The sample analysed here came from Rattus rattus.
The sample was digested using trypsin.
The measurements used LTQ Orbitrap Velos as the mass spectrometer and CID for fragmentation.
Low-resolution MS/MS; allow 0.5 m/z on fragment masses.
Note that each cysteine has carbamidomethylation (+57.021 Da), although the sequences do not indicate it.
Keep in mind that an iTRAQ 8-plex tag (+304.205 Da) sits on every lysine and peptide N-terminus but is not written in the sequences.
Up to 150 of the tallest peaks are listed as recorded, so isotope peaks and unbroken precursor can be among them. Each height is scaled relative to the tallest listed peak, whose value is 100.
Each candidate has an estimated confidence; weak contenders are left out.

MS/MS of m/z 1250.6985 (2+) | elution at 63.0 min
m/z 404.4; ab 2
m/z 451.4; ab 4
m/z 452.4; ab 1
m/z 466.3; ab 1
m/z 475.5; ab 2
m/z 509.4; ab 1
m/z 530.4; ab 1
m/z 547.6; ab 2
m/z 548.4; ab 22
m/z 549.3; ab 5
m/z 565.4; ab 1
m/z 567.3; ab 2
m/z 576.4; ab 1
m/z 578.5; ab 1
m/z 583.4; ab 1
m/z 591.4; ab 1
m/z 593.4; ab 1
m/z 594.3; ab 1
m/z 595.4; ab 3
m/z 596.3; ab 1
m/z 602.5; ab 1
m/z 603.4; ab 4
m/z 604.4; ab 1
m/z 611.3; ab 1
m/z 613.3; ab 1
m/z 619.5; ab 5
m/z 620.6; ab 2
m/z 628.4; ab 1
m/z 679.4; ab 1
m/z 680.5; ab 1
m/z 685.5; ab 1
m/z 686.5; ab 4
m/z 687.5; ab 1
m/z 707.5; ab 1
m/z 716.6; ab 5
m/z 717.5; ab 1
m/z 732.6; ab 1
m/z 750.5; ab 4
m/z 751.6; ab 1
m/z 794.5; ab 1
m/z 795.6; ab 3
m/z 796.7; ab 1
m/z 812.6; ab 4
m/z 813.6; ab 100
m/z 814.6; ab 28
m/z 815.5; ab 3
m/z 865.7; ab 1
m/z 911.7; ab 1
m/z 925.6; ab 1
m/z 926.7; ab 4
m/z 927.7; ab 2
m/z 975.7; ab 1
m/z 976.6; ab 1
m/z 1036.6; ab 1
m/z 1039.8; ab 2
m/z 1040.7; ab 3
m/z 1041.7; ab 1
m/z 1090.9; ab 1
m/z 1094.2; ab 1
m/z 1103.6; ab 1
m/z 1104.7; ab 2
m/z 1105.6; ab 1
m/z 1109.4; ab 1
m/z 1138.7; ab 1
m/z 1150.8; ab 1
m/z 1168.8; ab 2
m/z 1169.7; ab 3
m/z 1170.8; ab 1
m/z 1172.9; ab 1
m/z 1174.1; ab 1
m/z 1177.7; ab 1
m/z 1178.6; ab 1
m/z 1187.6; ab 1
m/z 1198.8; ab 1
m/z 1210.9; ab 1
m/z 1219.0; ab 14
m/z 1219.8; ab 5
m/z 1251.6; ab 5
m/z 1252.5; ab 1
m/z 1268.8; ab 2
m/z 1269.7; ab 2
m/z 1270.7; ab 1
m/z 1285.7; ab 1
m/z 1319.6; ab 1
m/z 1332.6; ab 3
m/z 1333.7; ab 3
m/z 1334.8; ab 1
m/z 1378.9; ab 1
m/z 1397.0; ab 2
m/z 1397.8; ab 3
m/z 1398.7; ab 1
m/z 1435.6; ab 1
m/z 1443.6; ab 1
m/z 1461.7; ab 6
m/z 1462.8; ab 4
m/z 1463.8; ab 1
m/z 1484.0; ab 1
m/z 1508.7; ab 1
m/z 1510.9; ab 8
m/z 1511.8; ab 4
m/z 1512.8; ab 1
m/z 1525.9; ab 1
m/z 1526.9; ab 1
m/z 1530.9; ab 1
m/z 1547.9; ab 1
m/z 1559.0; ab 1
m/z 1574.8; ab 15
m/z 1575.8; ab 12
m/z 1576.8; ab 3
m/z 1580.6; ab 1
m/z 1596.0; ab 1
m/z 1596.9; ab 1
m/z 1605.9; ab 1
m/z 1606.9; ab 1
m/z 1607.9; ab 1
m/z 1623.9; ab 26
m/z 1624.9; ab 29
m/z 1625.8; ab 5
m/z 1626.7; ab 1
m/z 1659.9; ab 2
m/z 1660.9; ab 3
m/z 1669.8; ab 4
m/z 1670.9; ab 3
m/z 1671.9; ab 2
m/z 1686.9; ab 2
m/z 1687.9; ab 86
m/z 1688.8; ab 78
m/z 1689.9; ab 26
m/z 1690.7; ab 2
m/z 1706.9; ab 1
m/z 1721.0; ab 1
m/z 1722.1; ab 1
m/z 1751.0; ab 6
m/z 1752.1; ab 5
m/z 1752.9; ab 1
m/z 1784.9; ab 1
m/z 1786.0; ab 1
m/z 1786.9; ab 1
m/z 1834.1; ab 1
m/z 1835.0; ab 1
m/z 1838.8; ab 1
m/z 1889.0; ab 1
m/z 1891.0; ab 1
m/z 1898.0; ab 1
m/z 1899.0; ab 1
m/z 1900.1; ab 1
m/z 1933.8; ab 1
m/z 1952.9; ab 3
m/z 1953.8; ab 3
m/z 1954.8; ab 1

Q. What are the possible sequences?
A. VAQM(ox)PQEEVELLPPAPK, 99%

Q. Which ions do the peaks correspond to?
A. 404.4 b_1; 451.4 y_1; 452.4 y_1 M+1; 548.4 y_2; 549.3 y_2 M+1; 603.4 b_3; 604.4 b_3 M+1; 619.5 y_3; 620.6 y_3 M+1; 716.6 y_4; 717.5 y_4 M+1; 750.5 b_4; 751.6 b_4 M+1; 795.6 y_5-18; 796.7 y_5-18 M+1; 813.6 y_5; 814.6 y_5 M+1; 926.7 y_6; 927.7 y_6 M+1; 1168.8 y_8; 1332.6 b_9; 1333.7 b_9 M+1; 1461.7 b_10; 1462.8 b_10 M+1; 1574.8 b_11; 1575.8 b_11 M+1; 1669.8 b_12-18; 1687.9 b_12; 1688.8 b_12 M+1; 1751.0 y_13; 1752.1 y_13 M+1

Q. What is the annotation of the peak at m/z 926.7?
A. The signal at m/z 926.7 corresponds to y_6, namely the last 6 residues (LPPAPK), charge 1+.